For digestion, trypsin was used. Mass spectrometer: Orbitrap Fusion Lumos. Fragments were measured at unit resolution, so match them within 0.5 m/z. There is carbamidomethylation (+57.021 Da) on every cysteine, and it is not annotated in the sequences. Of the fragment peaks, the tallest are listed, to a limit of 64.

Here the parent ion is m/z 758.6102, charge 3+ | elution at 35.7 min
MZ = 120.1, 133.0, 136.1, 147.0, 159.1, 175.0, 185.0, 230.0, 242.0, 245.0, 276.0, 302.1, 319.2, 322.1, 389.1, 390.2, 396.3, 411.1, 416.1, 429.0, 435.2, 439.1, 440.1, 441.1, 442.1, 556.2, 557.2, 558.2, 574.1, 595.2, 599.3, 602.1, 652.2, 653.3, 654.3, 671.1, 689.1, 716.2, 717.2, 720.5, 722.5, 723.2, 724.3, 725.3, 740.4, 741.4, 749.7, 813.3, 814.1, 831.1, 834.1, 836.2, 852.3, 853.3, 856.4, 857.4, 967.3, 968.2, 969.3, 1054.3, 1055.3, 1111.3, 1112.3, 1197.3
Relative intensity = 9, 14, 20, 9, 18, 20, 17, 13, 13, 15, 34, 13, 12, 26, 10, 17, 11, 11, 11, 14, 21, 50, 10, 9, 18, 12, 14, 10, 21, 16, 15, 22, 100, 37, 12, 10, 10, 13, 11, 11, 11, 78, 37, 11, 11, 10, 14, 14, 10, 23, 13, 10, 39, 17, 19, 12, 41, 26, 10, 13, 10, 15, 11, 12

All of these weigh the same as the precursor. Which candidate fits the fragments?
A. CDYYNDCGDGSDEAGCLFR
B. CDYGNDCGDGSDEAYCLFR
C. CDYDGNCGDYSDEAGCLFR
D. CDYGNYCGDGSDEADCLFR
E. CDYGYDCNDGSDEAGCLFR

CDYYNDCGDGSDEAGCLFR, candidate A. Series b and y, matched ions: 17 for A, 7 for B, 12 for C, 9 for D and 14 for E.

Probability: 0.99
Annotation: {"120.1": "F immonium", "133.0": "a1+", "136.1": "Y immonium", "175.0": "y1+", "276.0": "b2+", "322.1": "y2+", "411.1": "a3+", "435.2": "y3+", "439.1": "b3+", "440.1": "b3+ isotope", "556.2": "y10++", "574.1": "a4+", "595.2": "y4+", "602.1": "b4+", "652.2": "y5+", "653.3": "y5+ isotope", "716.2": "b5+", "722.5": "y13++", "723.2": "y6+", "724.3": "y6+ isotope", "813.3": "b6-H2O+", "831.1": "b6+", "852.3": "y7+", "853.3": "y7+ isotope", "967.3": "y8+", "968.2": "y8+ isotope", "1054.3": "y9+", "1055.3": "y9+ isotope", "1111.3": "y10+", "1112.3": "y10+ isotope"}